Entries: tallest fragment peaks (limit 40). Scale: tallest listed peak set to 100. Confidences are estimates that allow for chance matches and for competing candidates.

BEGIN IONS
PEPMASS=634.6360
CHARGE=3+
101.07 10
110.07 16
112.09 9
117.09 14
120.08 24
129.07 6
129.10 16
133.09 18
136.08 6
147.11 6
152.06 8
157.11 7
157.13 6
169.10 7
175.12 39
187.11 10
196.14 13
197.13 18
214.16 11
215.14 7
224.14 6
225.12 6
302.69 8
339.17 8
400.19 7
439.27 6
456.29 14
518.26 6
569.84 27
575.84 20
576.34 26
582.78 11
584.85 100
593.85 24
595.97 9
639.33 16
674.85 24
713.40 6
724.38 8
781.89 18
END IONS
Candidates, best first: none found
Neutral mass: 1900.886 Da

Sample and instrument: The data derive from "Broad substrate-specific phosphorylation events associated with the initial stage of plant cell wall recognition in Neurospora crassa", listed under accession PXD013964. The sample was obtained from Neurospora crassa. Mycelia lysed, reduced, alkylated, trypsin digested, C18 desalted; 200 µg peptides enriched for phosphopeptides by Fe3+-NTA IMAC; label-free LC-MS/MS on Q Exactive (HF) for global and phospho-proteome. Experimental condition: strain: FGSC 2489; genotype: wild type; medium: Vogel's salts, pre-grown on 2% sucrose; treatment: D-xylose; dose: 2 mM; time: 2 minute; extract: IMAC phosphopeptide enrichment.